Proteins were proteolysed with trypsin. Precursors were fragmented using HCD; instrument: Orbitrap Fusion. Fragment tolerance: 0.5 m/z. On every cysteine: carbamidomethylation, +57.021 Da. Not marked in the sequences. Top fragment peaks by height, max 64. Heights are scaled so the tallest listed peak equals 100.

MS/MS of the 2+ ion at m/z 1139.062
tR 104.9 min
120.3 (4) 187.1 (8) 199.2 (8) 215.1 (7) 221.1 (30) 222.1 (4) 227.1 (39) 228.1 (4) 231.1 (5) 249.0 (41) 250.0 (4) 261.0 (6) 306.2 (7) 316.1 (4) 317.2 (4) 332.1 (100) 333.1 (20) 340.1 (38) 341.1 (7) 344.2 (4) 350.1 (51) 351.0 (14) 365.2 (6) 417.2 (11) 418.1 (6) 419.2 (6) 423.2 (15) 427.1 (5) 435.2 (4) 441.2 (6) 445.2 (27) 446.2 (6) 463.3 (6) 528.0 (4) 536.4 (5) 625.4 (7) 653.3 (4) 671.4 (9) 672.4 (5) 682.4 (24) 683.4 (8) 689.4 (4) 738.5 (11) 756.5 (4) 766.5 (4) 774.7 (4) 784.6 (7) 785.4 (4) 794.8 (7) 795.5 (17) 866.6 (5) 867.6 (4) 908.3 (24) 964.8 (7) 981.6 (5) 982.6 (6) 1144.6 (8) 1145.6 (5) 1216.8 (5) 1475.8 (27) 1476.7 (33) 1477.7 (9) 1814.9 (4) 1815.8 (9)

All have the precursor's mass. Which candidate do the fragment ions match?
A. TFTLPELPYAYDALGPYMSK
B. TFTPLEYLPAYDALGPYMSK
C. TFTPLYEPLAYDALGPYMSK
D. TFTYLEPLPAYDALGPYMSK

A, peptide TFTLPELPYAYDALGPYMSK. Matched b and y ions by option: 18 for A, 13 for B, 11 for C and 11 for D.

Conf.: 99%
What each peak is:
  332.1 b3-H2O
  350.1 b3
  249.0 b2
  221.1 a2
  445.2 b4-H2O
  1475.8 y13
  682.4 y6
  908.3 y16++
  795.5 y7
  351.0 b3 M+1
  738.5 y13++
  671.4 b6-H2O
  1144.6 y10
  683.4 y6 M+1
  625.4 y5
  784.6 b7-H2O
  446.2 b4-H2O M+1
  365.2 y3
  463.3 b4
  981.6 y9
  866.6 y8
  231.1 b2-H2O
  1145.6 y10 M+1
  672.4 b6-H2O M+1
  774.7 a7
  1814.9 y16
  120.3 Imm-F
  785.4 b7-H2O M+1
  689.4 b6
  435.2 a4